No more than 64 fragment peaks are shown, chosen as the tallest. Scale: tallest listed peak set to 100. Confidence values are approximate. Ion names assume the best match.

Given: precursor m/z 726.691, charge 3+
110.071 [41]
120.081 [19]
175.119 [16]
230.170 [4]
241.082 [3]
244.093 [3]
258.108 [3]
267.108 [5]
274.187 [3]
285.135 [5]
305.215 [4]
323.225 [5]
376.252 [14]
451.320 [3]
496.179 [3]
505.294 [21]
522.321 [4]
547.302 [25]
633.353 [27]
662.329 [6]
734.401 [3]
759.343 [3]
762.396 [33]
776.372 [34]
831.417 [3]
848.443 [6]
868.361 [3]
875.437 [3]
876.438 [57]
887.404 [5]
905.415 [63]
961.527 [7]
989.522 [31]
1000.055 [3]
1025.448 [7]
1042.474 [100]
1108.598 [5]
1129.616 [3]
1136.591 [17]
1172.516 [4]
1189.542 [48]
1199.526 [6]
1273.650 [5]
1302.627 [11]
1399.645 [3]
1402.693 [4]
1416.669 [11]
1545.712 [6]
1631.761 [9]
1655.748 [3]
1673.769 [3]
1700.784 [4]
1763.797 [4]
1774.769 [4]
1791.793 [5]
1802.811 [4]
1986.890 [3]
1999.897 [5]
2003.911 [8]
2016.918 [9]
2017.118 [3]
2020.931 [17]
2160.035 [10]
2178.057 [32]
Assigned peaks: 175.119: y1; 274.187: y2; 547.302: y4; 662.329: y5; 776.372: y6; 905.415: y7; 1042.474: y8; 1189.542: y9; 1302.627: y10; 1416.669: y11; 1545.712: y12; 1673.769: y13; 1802.811: y14; 376.252: b1; 505.294: b2; 633.353: b3; 762.396: b4; 876.438: b5; 989.522: b6; 1136.591: b7; 1273.650: b8; 1402.693: b9; 1631.761: b11; 1791.793: b12; 759.343: y6-17; 887.404: y7-18; 1025.448: y8-17; 1172.516: y9-17; 1399.645: y11-17; 1655.748: y13-18; 1774.769: b12-17; 734.401: a4; 848.443: a5; 961.527: a6; 1108.598: a7; 1763.797: a12; 2178.057: parent; 244.093: int. EN; 258.108: int. EQ; 267.108: int. HE; 285.135: int. FH; 496.179: int. HEND; 110.071: imm(H); 120.081: imm(F); 305.215: whole tag
Interpretation: (tmtpro)-AEQENLFHENDC(cam)IVR, probability 99%
Modified residues: a TMTpro tag on the N-terminus and carbamidomethylation on C12
Bonds covered: 14 of 14
Protein: Partitioning defective 3 homolog (Pard3, Q9Z340)
Position in protein: 312-326
Taxon: Rattus norvegicus
Residues whose order the peaks leave open: none

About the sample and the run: This one is from Rattus norvegicus. The sample: material: hippocampus; time: young adult (8 weeks old at start); tmt mix: ethanol gavage and water gavage rats; fraction: 9. The proteins had been digested by trypsin. Instrument: Q Exactive HF.